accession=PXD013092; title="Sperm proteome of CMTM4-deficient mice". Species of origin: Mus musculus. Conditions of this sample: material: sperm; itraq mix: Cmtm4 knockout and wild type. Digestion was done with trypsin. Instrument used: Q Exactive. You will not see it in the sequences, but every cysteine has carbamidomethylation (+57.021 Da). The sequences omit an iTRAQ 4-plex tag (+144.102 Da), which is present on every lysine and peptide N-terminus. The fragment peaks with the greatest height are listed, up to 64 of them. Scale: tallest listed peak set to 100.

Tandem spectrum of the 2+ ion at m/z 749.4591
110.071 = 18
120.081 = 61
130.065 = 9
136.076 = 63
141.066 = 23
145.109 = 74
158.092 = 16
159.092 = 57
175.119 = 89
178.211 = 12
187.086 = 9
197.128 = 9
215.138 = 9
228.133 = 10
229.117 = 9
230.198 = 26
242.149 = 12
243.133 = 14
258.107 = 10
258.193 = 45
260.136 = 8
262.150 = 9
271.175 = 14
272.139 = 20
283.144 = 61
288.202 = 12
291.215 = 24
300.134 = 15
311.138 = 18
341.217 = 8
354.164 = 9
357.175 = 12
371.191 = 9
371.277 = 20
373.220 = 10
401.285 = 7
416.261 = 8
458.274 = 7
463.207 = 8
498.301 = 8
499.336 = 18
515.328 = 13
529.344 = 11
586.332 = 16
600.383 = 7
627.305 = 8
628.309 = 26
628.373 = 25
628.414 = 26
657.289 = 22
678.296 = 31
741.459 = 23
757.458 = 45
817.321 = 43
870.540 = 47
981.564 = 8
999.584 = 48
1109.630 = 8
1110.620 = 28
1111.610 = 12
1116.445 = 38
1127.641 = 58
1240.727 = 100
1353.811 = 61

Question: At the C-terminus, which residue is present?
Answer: Arginine, symbol R.

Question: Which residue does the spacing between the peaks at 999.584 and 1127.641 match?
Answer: The difference is 128.057, which corresponds to glutamine (Q), residue mass 128.059.

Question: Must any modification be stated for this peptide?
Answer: No modification to report.

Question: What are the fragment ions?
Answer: 175.119 -> y1 +R | 288.202 -> y2 +I | 401.285 -> y3 +I | 515.328 -> y4 +N | 628.414 -> y5 +L | 757.458 -> y6 +E | 870.540 -> y7 +I | 999.584 -> y8 +E | 1127.641 -> y9 +Q | 1240.727 -> y10 +L | 258.193 -> b1 +I | 371.277 -> b2 +L | 499.336 -> b3 +Q | 628.373 -> b4 +E | 741.459 -> b5 +I | 158.092 -> y1-17 | 271.175 -> y2-17 | 498.301 -> y4-17 | 981.564 -> y8-18 | 1109.630 -> y9-18 | 1110.620 -> y9-17 | 230.198 -> a1 | 600.383 -> a4 | 215.138 -> int. EI-28 | 228.133 -> int. LN | 242.149 -> int. LQ | 243.133 -> int. EI | 258.107 -> int. QE | 341.217 -> int. LNI | 357.175 -> int. ELN | 371.191 -> int. LQE | 145.109 -> cleaved tag

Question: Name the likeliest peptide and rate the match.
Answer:
1. ILQEIELNIIR, probability 0.99